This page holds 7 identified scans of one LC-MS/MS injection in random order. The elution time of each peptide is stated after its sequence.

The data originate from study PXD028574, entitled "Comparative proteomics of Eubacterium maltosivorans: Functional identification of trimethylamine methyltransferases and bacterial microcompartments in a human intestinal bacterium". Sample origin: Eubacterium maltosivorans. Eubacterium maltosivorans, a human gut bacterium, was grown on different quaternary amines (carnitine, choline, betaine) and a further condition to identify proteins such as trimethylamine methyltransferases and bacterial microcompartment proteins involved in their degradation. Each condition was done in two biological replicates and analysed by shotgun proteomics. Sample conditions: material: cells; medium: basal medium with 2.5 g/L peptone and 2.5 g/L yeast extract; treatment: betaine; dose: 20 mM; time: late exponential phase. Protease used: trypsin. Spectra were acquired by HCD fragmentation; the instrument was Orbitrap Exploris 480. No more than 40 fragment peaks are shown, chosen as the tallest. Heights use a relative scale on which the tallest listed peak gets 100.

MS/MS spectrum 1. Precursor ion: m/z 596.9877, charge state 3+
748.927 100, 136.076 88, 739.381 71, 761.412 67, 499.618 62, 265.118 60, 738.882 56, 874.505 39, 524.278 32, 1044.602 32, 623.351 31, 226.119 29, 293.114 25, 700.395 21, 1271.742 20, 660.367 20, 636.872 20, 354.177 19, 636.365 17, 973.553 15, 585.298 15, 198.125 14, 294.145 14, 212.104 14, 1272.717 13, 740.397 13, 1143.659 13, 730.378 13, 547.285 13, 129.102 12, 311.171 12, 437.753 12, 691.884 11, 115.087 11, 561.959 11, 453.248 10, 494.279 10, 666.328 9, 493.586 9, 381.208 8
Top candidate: YEPQGAVAVITIDREK (0.99)
Fragment matches: 129.102: y1-H2O | 136.076: Imm-Y | 198.125: internal-PQ-CO | 226.119: internal-PQ | 265.118: a2 | 293.114: b2 | 354.177: internal-PQGA | 381.208: y6++ | 437.753: y7++ | 453.248: internal-PQGAV | 499.618: y14+++ | 524.278: internal-PQGAVA | 547.285: y4 | 636.365: y12++ | 636.872: y12++ iso1 | 660.367: y5 | 691.884: y13-NH3++ | 700.395: y13++ | 748.927: y14++ | 761.412: y6 | 874.505: y7 | 973.553: y8 | 1044.602: y9 | 1143.659: y10 | 1271.742: y12
RT: 24.2 min

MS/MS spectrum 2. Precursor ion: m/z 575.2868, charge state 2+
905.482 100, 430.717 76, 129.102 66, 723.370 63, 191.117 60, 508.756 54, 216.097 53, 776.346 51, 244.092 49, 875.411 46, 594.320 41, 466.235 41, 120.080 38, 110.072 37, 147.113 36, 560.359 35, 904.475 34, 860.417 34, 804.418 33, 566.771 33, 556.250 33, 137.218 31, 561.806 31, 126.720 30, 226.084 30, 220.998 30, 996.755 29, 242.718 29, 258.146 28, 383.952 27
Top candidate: AFAHEYGVQK (0.99)
Fragment matches: 110.072: Imm-H | 120.080: Imm-F | 129.102: y1-H2O | 147.113: y1 | 191.117: a2 | 258.146: y2-NH3 | 430.717: y7++ | 466.235: y8++ | 556.250: b5 | 566.771: prec-NH3++ | 594.320: y5 | 723.370: y6 | 776.346: b7 | 860.417: y7 | 875.411: b8
RT: 8.9 min

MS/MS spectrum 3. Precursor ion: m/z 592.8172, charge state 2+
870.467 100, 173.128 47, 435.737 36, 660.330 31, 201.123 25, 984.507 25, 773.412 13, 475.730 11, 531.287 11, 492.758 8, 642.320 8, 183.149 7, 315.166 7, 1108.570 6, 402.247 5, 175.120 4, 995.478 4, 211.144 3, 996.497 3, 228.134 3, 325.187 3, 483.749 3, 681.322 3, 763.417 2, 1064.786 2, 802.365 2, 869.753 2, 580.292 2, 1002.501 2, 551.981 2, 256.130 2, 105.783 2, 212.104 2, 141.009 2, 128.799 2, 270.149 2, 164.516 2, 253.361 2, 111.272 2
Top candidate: SLNPIEENIR (0.99)
Fragment matches: 173.128: a2 | 175.120: y1 | 183.149: internal-PI-CO | 201.123: b2 | 211.144: internal-PI | 212.104: internal-NP | 228.134: internal-LN | 315.166: b3 | 325.187: internal-LNP | 402.247: y3 | 435.737: y7++ | 483.749: y8-H2O++ | 492.758: y8++ | 531.287: y4 | 642.320: y5-H2O | 660.330: y5 | 773.412: y6 | 870.467: y7 | 984.507: y8
RT: 20.3 min

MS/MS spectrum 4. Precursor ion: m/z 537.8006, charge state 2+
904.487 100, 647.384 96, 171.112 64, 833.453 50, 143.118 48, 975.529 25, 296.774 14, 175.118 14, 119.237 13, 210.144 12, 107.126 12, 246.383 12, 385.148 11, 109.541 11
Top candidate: VAAGEPYVIR (0.99)
Fragment matches: 143.118: a2 | 171.112: b2 | 175.118: y1 | 647.384: y5 | 833.453: y7 | 904.487: y8 | 975.529: y9
RT: 16.5 min

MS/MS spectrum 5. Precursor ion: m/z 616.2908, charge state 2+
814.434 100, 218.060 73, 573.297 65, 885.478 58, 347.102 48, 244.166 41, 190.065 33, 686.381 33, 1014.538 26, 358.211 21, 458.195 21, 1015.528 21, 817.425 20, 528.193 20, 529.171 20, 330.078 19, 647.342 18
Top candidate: NCEAGAISQNPK (0.99)
Fragment matches: 190.065: a2 | 218.060: b2 | 244.166: y2 | 330.078: b3-NH3 | 347.102: b3 | 358.211: y3 | 528.193: b6-H2O | 529.171: b6-NH3 | 573.297: y5 | 686.381: y6 | 814.434: y8 | 885.478: y9 | 1014.538: y10
RT: 6.9 min

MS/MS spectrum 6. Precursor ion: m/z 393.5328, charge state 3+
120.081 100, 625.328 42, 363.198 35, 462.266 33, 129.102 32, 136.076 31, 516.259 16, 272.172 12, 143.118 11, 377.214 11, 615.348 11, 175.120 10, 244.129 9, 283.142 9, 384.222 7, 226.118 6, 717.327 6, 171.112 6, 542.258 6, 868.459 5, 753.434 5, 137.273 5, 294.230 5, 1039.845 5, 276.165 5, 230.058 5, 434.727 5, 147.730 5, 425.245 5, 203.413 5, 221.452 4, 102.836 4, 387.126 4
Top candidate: FYDKYVSTR (0.99)
Fragment matches: 120.081: Imm-F | 136.076: Imm-Y | 175.120: y1 | 244.129: internal-DK | 276.165: y2 | 283.142: a2 | 363.198: y3 | 377.214: y6++ | 434.727: y7++ | 462.266: y4 | 516.259: y8++ | 625.328: y5 | 717.327: b5 | 753.434: y6 | 868.459: y7
RT: 13.8 min

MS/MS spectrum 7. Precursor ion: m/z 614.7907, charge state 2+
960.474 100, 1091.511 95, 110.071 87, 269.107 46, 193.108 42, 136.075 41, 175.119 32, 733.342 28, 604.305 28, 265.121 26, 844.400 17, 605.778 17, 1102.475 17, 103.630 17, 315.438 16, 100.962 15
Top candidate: HMNIENISDR (0.99)
Fragment matches: 110.071: Imm-H | 175.119: y1 | 269.107: b2 | 604.305: y5 | 605.778: prec-H2O++ | 733.342: y6 | 960.474: y8 | 1091.511: y9
RT: 13.4 min